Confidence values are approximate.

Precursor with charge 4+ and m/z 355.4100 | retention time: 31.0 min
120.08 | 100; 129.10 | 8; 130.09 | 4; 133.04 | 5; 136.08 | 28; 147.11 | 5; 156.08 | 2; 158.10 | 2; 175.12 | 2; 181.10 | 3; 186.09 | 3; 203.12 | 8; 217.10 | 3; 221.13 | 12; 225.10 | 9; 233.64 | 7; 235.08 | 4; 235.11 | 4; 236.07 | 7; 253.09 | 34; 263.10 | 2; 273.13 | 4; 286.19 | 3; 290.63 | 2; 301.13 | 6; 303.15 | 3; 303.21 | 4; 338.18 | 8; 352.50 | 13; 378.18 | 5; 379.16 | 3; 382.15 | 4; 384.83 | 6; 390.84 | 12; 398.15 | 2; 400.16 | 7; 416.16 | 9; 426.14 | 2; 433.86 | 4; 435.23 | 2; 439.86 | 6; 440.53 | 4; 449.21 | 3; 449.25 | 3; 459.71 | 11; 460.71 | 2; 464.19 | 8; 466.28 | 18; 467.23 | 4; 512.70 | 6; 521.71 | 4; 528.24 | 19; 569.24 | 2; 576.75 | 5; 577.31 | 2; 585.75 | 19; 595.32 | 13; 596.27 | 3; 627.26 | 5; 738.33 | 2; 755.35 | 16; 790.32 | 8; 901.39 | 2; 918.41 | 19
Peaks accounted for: 147.11 y(1)+, 303.21 y(2)+, 466.28 y(3)+, 233.64 y(3)++, 595.32 y(4)+, 755.35 y(5)+, 378.18 y(5)++, 918.41 y(6)+, 459.71 y(6)++, 528.24 y(7)++, 352.50 y(7)+++, 585.75 y(8)++, 390.84 y(8)+++, 439.86 y(9)+++, 129.10 y(1)-H2O+, 130.09 y(1)-NH3+, 286.19 y(2)-NH3+, 449.25 y(3)-NH3+, 577.31 y(4)-H2O+, 738.33 y(5)-NH3+, 901.39 y(6)-NH3+, 576.75 y(8)-H2O++, 221.13 a(2)+, 225.10 internal DH-CO, 235.11 internal FD-CO, 253.09 internal DH, 263.10 internal FD, 273.13 internal HY-CO, 301.13 internal HY, 400.16 internal FDH, 416.16 internal DHY, 449.21 internal EYR, 120.08 immonium F, 133.04 immonium C(cam), 136.08 immonium Y
Best candidate: TFDHYC[+57.0215]EYRK
ID confidence: secure, 99%
Mods: carbamidomethylation on C6 | Formula: C63H87N17O19S | Mass error: +1.7 ppm | Explained intensity: 79% | Protein match: Dynein heavy chain, cytoplasmic (LOC113503403, A0A7E5WLB6) | Residues: 2627-2636 | Species: Trichoplusia ni | Precursor neutral mass: 1417.611 Da | Order not shown by the fragments: none

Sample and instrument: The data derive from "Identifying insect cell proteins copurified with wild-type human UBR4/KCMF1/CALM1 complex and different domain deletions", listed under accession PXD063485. The specimen is from Trichoplusia ni. Sample details: strain: High Five cells; material: purified recombinant human UBR4/KCMF1/CALM1 complex with copurified insect proteins; extract: HisTrap affinity and size-exclusion purification. Proteolysis was carried out with trypsin. Spectra from Orbitrap Exploris 480, fragmentation method HCD.